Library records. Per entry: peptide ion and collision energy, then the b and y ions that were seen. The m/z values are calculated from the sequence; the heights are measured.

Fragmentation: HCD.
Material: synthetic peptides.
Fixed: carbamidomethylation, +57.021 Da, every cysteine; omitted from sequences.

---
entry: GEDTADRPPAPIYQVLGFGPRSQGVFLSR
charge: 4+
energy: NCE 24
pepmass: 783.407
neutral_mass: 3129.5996
mz_array: [175.119, 187.071, 262.151, 302.098, 373.159, 375.235, 403.146, 421.686, 470.212, 474.183, 505.731, 507.616, 522.303, 540.639, 554.257, 573.823, 583.325, 589.210, 602.333, 610.799, 621.372, 637.679, 675.867, 678.393, 692.331, 704.378, 707.725, 745.311, 756.360, 760.920, 796.106, 805.894, 810.454, 842.364, 848.140, 862.436, 874.484, 886.482, 890.947, 893.484, 910.161, 943.843, 956.015, 964.481, 982.186, 992.992, 1010.454, 1012.557, 1061.084, 1096.602, 1145.129, 1193.655, 1220.591, 1383.654, 1511.713]
intensity_array: [1, 19, 1, 10, 1, 1, 10, 3, 2, 6, 7, 1, 1, 1, 13, 8, 1, 2, 15, 14, 1, 5, 16, 1, 16, 100, 30, 8, 28, 99, 6, 28, 45, 1, 5, 9, 33, 19, 3, 1, 21, 15, 33, 1, 30, 1, 26, 5, 9, 1, 1, 1, 11, 3, 1]
assignment: ["y1", "b2", "y2", "b3", "b7++", "y3", "b4", "b8++", "b9++", "b5", "b10++", "y14+++", "y4", "y15+++", "b11++", "y10++", "y16+++", "b6", "y11++", "b12++", "y5", "y17+++", "y12++", "y6", "b13++", "y13++", "y19+++", "b7", "b14++", "y14++", "y22+++", "b15++", "y15++", "b8", "y23+++", "b16++", "y16++", "y24+++", "b17++", "y8", "y25+++", "y26+++", "y17++", "b18++", "y27+++", "b19++", "b10", "y18++", "y19++", "y20++", "y21++", "y22++", "b12", "b13", "b14"]

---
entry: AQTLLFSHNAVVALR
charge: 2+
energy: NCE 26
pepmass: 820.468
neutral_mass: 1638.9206
mz_array: [175.119, 200.103, 301.151, 359.240, 414.235, 527.319, 720.920, 742.457, 879.516, 966.548, 1012.521, 1113.616, 1226.700, 1339.784]
intensity_array: [22, 27, 39, 20, 29, 27, 45, 27, 33, 75, 22, 100, 37, 19]
assignment: ["y1", "b2", "b3", "y3", "b4", "b5", "y13++", "y7", "y8", "y9", "b9", "y10", "y11", "y12"]

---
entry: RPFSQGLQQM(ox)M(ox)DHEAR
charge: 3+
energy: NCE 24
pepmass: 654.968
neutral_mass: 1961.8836
mz_array: [175.119, 246.156, 254.161, 256.632, 375.199, 393.716, 457.746, 512.258, 521.775, 525.211, 589.240, 595.293, 616.320, 627.284, 645.782, 673.342, 774.320, 786.426, 794.853, 859.375, 894.893, 903.898, 914.484, 921.355, 1042.543, 1049.414]
intensity_array: [10, 88, 8, 38, 16, 10, 31, 26, 34, 31, 24, 14, 12, 14, 40, 41, 48, 56, 31, 100, 48, 44, 52, 29, 12, 35]
assignment: ["y1", "y2", "b2", "y4++", "y3", "b7++", "b8++", "y4", "b9++", "y8++", "y9++", "b10++", "b5", "y5", "y10++", "b6", "y6", "b7", "b13++", "b14++", "b15++", "y15++", "b8", "y7", "b9", "y8"]

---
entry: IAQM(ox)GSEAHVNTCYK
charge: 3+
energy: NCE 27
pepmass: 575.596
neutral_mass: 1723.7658
mz_array: [147.113, 185.128, 310.176, 313.187, 460.222, 461.216, 470.207, 471.211, 496.735, 517.244, 520.745, 561.256, 571.254, 604.772, 633.283, 685.297, 706.800, 733.319, 770.830, 784.366, 789.837, 804.356, 806.348, 921.425, 992.462, 1121.504, 1265.558]
intensity_array: [3, 33, 3, 13, 7, 6, 2, 5, 17, 1, 1, 6, 3, 7, 71, 13, 88, 2, 57, 11, 2, 1, 100, 6, 3, 1, 3]
assignment: ["y1", "b2", "y2", "b3", "b4", "y7++", "y3", "b9++", "y8++", "b5", "b10++", "y9++", "y4", "y10++", "y11++", "y5", "y12++", "b7", "y13++", "y6", "b14++", "b8", "y14++", "y7", "y8", "y9", "y11"]

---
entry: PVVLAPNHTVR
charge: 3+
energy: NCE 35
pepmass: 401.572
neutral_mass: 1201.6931
mz_array: [175.119, 197.128, 256.651, 274.187, 296.197, 362.198, 375.235, 397.717, 454.259, 512.294, 626.337, 723.390, 794.427, 907.511]
intensity_array: [100, 49, 8, 7, 13, 60, 17, 32, 8, 27, 25, 76, 36, 21]
assignment: ["y1", "b2", "y4++", "y2", "b3", "y6++", "y3", "y7++", "y8++", "y4", "y5", "y6", "y7", "y8"]

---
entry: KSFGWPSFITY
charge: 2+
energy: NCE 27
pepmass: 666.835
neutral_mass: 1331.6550
mz_array: [182.081, 216.134, 283.129, 363.203, 395.698, 396.213, 420.224, 469.232, 525.774, 543.281, 576.298, 606.303, 703.356, 727.366, 790.388, 913.445, 937.457, 1050.541, 1151.588]
intensity_array: [43, 2, 100, 2, 1, 3, 4, 2, 2, 1, 20, 46, 2, 28, 8, 3, 54, 92, 20]
assignment: ["y1", "b2", "y2", "b3", "b7++", "y3", "b4", "b8++", "b9++", "y4", "b10++", "b5", "b6", "y6", "b7", "y7", "b8", "b9", "b10"]

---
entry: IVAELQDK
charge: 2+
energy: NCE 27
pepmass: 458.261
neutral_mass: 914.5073
mz_array: [147.113, 213.160, 262.140, 284.197, 352.185, 390.198, 401.719, 413.239, 503.282, 526.324, 632.325, 703.362, 802.430]
intensity_array: [1, 23, 3, 2, 1, 4, 1, 1, 10, 1, 7, 100, 18]
assignment: ["y1", "b2", "y2", "b3", "y6++", "y3", "y7++", "b4", "y4", "b5", "y5", "y6", "y7"]

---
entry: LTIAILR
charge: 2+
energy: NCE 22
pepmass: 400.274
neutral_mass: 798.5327
mz_array: [175.119, 215.139, 236.666, 288.203, 293.208, 328.223, 343.732, 399.260, 401.287, 472.324, 512.344, 585.408, 686.456]
intensity_array: [3, 46, 1, 5, 16, 2, 3, 4, 19, 61, 1, 100, 28]
assignment: ["y1", "b2", "y4++", "y2", "y5++", "b3", "y6++", "b4", "y3", "y4", "b5", "y5", "y6"]

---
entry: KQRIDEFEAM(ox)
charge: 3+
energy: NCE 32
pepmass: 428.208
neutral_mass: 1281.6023
mz_array: [166.053, 237.090, 321.190, 385.711, 413.262, 459.246, 523.767, 526.346, 559.285, 641.373, 770.416, 917.484, 1046.526]
intensity_array: [100, 12, 6, 11, 5, 25, 21, 2, 8, 13, 21, 10, 9]
assignment: ["y1", "y2", "b5++", "b6++", "b3", "b7++", "b8++", "b4", "b9++", "b5", "b6", "b7", "b8"]